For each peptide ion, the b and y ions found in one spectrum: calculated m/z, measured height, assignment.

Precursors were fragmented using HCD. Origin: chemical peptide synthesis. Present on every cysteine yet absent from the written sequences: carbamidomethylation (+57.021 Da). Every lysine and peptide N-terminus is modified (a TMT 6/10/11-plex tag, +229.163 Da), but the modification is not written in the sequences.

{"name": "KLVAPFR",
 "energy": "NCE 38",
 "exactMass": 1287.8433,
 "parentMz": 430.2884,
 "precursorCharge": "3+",
 "peaks": [[175.119, 50, "y1"], [210.124, 1, "y3 2+"], [294.218, 23, "b1 2+"], [322.187, 1, "y2"], [350.760, 35, "b2 2+"], [400.294, 69, "b3 2+"], [419.240, 13, "y3"], [435.812, 100, "b4 2+"], [484.339, 7, "b5 2+"], [490.277, 16, "y4"], [557.873, 12, "b6 2+"], [587.428, 3, "b1"], [589.346, 12, "y5"], [700.512, 2, "b2"], [702.430, 13, "y6"], [799.581, 2, "b3"], [870.618, 2, "b4"]]}

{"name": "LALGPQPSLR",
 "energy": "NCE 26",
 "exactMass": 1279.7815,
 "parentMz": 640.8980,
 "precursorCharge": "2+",
 "peaks": [[175.119, 66, "y1"], [288.203, 6, "y2"], [343.254, 100, "b1"], [414.291, 81, "b2"], [472.288, 24, "y4"], [527.375, 88, "b3"], [584.397, 54, "b4"], [681.450, 2, "b5"], [697.399, 37, "y6"], [754.421, 92, "y7"], [809.508, 93, "b6"], [867.505, 53, "y8"], [938.542, 100, "y9"], [993.593, 13, "b8"], [1106.677, 28, "b9"]]}

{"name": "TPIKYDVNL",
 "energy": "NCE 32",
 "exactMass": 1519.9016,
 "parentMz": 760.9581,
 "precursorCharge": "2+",
 "peaks": [[246.145, 2, "y2"], [331.218, 44, "b1"], [449.810, 7, "b4 2+"], [531.342, 5, "b5 2+"], [541.355, 3, "b3"], [588.855, 100, "b6 2+"], [595.853, 5, "y8 2+"], [638.389, 25, "b7 2+"], [695.411, 29, "b8 2+"], [980.561, 3, "y6"], [1176.703, 1, "b6"], [1190.698, 24, "y8"]]}